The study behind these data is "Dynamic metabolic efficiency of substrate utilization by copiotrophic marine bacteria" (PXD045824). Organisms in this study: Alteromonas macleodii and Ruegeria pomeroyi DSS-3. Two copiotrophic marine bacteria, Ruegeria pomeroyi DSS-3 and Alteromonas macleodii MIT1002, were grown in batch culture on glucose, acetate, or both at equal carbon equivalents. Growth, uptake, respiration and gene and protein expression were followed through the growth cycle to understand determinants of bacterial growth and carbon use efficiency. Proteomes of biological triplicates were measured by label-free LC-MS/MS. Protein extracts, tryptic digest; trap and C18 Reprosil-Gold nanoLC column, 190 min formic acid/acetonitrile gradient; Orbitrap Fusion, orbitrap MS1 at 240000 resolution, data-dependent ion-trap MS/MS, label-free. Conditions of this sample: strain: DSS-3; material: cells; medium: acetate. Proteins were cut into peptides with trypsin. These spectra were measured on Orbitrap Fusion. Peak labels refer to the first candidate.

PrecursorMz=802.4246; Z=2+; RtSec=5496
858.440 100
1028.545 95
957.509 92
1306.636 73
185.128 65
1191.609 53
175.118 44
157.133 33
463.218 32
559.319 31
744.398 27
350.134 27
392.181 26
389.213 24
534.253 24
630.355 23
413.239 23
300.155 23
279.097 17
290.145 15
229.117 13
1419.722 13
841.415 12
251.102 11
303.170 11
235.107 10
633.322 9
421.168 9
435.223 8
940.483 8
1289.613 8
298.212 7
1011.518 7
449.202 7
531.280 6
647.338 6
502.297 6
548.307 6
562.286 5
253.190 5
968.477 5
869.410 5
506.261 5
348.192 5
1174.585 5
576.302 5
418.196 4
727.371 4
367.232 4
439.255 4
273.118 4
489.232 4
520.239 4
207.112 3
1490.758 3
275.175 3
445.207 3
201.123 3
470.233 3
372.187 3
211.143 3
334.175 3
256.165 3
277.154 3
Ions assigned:
ion	m/z
y1 +R	175.118
y2 +D	290.145
y3 +V	389.213
y4 +I	502.297
y5 +G	559.319
y6 +A	630.355
y7 +N	744.398
y8 +N	858.440
y9 +V	957.509
y10 +A	1028.545
y11 +Y	1191.609
y12 +D	1306.636
y13 +I	1419.722
y14 +A	1490.758
b2 +LA	185.128
b3 +I	298.212
b4 +D	413.239
b5 +Y	576.302
b6 +A	647.338
y2-NH3	273.118
y3-NH3	372.187
y7-NH3	727.371
y8-NH3	841.415
y9-NH3	940.483
y10-NH3	1011.518
y10-NH3 2+	506.261
y11-NH3	1174.585
y12-NH3	1289.613
a2	157.133
a5	548.307
internal ID-CO	201.123
internal YA-CO	207.112
internal ID	229.117
internal YA	235.107
internal DY-CO	251.102
internal DY	279.097
internal AID	300.155
internal YAV	334.175
internal DYA	350.134
internal IDY	392.181
internal DYAV	449.202
internal AIDY	463.218
Best candidate: LAIDYAVNNAGIVDR
Certainty: 0.99
Calculated monoisotopic mass: 1602.8366 Da | Precursor mass error: -1.2 ppm | Matched intensity: 88% | Bond coverage: 14 of 14 | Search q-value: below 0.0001 | Protein's organism: Ruegeria pomeroyi | Order taken from the database: none